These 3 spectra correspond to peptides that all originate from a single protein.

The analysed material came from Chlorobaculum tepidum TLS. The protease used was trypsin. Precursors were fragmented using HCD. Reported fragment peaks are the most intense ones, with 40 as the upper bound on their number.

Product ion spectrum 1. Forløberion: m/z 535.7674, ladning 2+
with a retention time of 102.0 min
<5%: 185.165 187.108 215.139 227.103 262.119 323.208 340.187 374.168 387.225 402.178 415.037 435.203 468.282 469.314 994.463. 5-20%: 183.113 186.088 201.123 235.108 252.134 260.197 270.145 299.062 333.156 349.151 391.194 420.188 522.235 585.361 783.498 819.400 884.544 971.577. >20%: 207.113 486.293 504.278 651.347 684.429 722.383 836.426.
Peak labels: 391.194 (y3), 504.278 (y4), 651.347 (y5), 722.383 (y6), 836.426 (y7), 235.108 (b2), 349.151 (b3), 420.188 (b4), 374.168 (y3-NH3), 819.400 (y7-NH3), 402.178 (b4-H2O), 207.113 (a2), 186.088 (int NA), 215.139 (int IT), 262.119 (int FN), 333.156 (int FNA)
Candidate: SFNAFITDR
Probability: 99%

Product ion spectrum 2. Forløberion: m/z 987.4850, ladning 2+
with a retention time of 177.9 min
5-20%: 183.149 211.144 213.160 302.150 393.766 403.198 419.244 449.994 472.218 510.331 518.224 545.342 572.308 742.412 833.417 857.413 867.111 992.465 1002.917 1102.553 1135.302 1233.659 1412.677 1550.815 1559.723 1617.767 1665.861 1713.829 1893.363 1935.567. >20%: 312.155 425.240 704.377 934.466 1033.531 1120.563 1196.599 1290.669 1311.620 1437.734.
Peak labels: 419.244 (y3), 704.377 (y6), 833.417 (y7), 934.466 (y8), 1033.531 (y9), 1196.599 (y10), 1311.620 (y11), 1412.677 (y12), 1559.723 (y13), 1713.829 (y15), 857.413 (y15++), 302.150 (int PGF), 403.198 (int PGFT), 518.224 (int PGFTD)
Candidate: FIPGFTDYVTEGVEMLR
Probability: 99%

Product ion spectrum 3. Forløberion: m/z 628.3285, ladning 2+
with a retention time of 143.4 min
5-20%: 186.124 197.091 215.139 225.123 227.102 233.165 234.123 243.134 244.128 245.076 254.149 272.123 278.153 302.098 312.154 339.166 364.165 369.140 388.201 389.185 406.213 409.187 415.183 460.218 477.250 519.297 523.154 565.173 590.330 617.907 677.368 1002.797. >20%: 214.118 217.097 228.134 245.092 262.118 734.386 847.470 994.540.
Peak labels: 278.153 (y2), 406.213 (y3), 519.297 (y4), 590.330 (y5), 677.368 (y6), 734.386 (y7), 847.470 (y8), 994.540 (y9), 262.118 (b2), 409.187 (b3), 388.201 (y3-H2O), 389.185 (y3-NH3), 245.092 (b2-NH3), 234.123 (a2)
Candidate: FNFIGSALQMK
Probability: 99%

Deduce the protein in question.
Uncharacterized protein (CT1314, Q8KCU6).

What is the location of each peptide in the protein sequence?
FIPGFTDYVTEGVEMLR (144-160), SFNAFITDR (163-171), FNFIGSALQMK (279-289).

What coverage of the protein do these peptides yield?
37/442 residues (8%).